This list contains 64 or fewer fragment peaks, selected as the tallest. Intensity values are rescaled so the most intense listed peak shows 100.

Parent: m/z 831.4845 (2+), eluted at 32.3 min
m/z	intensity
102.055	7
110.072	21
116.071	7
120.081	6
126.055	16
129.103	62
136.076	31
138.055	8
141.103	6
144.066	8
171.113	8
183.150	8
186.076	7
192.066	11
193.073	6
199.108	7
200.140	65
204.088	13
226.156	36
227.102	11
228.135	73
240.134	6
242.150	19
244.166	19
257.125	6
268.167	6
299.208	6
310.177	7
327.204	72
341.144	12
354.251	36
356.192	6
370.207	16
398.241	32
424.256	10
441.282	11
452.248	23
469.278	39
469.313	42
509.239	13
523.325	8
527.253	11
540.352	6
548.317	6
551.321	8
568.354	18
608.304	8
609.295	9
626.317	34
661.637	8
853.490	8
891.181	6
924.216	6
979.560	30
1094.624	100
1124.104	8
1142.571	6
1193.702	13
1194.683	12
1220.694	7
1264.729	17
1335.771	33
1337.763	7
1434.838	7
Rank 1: NLVAAVPENSVVPKKP
Certainty: 99%
Chemical formula: C75H128N20O22
Calculated monoisotopic mass: 1660.9512 Da
Precursor mass error: +1.9 ppm
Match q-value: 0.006
Organism: Diaphorina citri
Neutral mass: 1660.954 Da
Order taken from the database: N1-L2, P7-V12, P13-K14
Peak assignments:
y_10 1094.62
b_2 228.14
b_3 327.20
a_2 200.14
y_4 469.31
b_5 469.28
y_2-H2O 226.16
y_3-H2O 354.25
int. PENSVV 626.32
y_13 1335.77
b_4 398.24
y_9-H2O 979.56
b_5-NH3 452.25
int. VAA 242.15
y_2 244.17
y_12 1264.73
y_11 1193.70
int. PEN 341.14
a_5 441.28
int. PE 227.10
int. VA 171.11
b_6-NH3 551.32
int. PE-CO 199.11
b_3-NH3 310.18
y_14 1434.84
Imm-E 102.06
y_1 116.07
a_3 299.21
int. AVP 268.17

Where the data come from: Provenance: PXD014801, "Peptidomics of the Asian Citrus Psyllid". Material from Diaphorina citri was analysed. The peptides were analyzed without enzymatic digestion. Source instrument: Orbitrap Fusion Lumos.